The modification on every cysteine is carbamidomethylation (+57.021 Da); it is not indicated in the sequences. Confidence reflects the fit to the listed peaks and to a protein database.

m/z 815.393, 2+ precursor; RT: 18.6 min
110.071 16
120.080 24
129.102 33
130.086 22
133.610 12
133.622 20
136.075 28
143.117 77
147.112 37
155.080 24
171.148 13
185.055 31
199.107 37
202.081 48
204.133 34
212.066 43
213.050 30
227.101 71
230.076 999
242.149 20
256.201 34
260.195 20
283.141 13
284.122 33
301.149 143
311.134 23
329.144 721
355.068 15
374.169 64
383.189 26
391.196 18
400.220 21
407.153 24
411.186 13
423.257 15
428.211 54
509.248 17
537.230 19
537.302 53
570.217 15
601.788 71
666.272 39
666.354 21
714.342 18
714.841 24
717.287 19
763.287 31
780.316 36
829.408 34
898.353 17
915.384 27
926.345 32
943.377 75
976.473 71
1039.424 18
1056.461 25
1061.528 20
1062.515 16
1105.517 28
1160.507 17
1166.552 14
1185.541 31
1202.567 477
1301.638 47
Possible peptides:
1. DNVVPEFYENYIK - secure, 99%
Mods: none | Molecular formula: C76H108N16O24 | Explained intensity: 82% | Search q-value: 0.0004 | Protein match: Glutamate dehydrogenase 2 (glud2, Q54VI3) | Organism: Dictyostelium discoideum | Observed mass: 1628.771 Da | Residues the ladder does not order: D1-N2, Y8-E9
Ions assigned:
ion	m/z
imm F	120.080
y1-H2O	129.102
y1-NH3	130.086
imm Y	136.075
y1	147.112
internal-PE-CO	199.107
a2	202.081
b2-H2O	212.066
b2-NH3	213.050
internal-PE	227.101
b2	230.076
y2	260.195
a3	301.149
b3-H2O	311.134
b3	329.144
internal-PEF	374.169
internal-NYI	391.196
a4	400.220
internal-YEN	407.153
b4-NH3	411.186
y3	423.257
b4	428.211
internal-PEFY	537.230
y4	537.302
internal-YENY	570.217
y9^2	601.788
internal-PEFYE	666.272
internal-PEFYEN	780.316
y6	829.408
y7	976.473
y8	1105.517
y9-NH3	1185.541
y9	1202.567
y10	1301.638

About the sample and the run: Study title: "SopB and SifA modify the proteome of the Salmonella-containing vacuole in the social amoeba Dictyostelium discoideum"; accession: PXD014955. The study's record names Dictyostelium discoideum and Salmonella enterica subsp. enterica serovar Typhimurium str. 14028S. Recorded for this sample: fraction: gel slice 3. Peptides were produced with trypsin as the protease. Run on Q Exactive, fragmented with HCD.